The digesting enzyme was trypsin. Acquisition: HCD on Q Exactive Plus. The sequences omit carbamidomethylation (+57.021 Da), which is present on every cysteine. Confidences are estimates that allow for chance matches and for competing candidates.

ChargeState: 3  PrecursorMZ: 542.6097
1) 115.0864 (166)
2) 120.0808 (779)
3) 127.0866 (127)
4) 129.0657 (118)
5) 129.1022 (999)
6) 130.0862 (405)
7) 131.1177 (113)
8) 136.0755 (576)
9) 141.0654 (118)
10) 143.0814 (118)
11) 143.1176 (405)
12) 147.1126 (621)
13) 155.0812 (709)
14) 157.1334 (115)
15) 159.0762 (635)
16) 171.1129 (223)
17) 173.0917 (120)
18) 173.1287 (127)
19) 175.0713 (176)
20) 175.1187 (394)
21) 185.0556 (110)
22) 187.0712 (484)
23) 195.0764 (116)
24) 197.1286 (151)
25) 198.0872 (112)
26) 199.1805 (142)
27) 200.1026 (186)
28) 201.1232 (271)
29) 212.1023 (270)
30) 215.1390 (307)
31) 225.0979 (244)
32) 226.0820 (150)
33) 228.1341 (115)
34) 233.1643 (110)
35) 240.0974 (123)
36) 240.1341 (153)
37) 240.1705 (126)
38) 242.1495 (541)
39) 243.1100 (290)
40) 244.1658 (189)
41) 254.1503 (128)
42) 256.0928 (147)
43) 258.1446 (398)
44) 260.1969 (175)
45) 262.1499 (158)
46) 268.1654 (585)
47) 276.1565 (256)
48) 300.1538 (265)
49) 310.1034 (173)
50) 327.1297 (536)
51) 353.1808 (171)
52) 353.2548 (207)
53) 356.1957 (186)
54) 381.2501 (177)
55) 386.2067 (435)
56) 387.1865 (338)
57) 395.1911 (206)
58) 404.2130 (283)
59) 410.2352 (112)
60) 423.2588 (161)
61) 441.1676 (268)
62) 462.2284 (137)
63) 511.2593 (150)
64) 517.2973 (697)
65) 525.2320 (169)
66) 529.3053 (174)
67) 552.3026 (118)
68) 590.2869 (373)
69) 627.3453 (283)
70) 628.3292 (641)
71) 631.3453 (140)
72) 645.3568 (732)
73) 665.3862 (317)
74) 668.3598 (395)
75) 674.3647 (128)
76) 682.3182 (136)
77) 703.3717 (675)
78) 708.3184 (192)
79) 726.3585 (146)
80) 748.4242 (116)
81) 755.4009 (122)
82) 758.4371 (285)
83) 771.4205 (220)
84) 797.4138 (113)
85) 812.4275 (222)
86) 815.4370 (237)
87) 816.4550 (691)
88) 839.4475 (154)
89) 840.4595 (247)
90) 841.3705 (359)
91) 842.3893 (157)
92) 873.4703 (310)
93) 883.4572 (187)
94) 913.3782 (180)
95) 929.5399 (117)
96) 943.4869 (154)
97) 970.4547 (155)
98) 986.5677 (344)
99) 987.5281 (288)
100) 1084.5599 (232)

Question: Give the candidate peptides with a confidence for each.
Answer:
  DAIQNPNDIQLQEK (confidence 0.99)

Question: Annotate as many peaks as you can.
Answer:
y1-18 129.1022
y5 645.3568
y4 517.2973
y5-17 628.3292
a2 159.0762
y1 147.1126
internal PND 327.1297
b2 187.0712
y3-18 386.2067
y1-17 130.0862
y2-18 258.1446
y3-17 387.1865
y7 873.4703
y6 758.4371
y3 404.2130
y5-18 627.3453
b3 300.1538
y2 276.1565
y9 1084.5599
b5-17 525.2320

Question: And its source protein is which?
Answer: CYFIP-related Rac1 interactor A (Cyria, Q8BHZ0), residues 64 to 77.

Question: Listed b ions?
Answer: b2 and b3.

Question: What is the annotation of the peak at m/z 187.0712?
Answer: Ion b2 is the peak at m/z 187.0712: the first 2 residues (DA), charge 1+.